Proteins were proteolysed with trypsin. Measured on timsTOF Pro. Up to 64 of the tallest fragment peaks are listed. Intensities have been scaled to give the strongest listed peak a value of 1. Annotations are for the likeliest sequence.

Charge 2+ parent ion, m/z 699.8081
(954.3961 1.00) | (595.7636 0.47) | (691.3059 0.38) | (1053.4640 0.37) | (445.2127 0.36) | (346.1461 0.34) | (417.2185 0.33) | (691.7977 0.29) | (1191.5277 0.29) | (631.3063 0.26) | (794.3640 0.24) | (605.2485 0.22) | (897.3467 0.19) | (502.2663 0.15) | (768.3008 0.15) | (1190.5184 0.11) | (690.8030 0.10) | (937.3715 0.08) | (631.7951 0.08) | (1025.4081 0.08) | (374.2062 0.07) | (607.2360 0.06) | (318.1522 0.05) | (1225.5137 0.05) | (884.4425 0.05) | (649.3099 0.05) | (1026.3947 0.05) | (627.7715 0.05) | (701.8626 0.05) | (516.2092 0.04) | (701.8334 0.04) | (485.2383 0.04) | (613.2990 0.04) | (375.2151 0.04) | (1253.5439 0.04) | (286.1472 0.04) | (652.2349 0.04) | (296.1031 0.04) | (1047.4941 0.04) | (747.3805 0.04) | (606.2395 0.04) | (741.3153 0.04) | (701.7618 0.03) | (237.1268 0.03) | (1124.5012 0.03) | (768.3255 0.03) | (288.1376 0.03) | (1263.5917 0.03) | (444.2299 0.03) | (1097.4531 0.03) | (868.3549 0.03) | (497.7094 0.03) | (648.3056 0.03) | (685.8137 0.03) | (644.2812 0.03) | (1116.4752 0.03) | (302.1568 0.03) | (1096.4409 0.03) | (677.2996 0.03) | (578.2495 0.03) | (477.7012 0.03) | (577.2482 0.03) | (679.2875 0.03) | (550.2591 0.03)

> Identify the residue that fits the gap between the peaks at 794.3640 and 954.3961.
The two peaks differ by 160.0321; this matches cysteine (C) with carbamidomethylation, residue mass 160.0306.

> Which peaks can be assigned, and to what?
374.2062 y3, 502.2663 y4, 631.3063 y5, 794.3640 y6, 954.3961 y7, 477.7012 y7++, 1053.4640 y8, 1190.5184 y9, 595.7636 y9++, 346.1461 b3, 445.2127 b4, 768.3008 b6, 897.3467 b7, 1025.4081 b8, 1096.4409 b9, 286.1472 y2-NH3, 485.2383 y4-NH3, 613.2990 y5-H2O, 937.3715 y7-NH3, 318.1522 a3, 417.2185 a4, 690.8030 prec-H2O++, 1097.4531 b9 isotope

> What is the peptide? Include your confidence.
  [Gln->pyro-Glu]-QPHVC[Carbamidomethyl]YEQAQR - 99%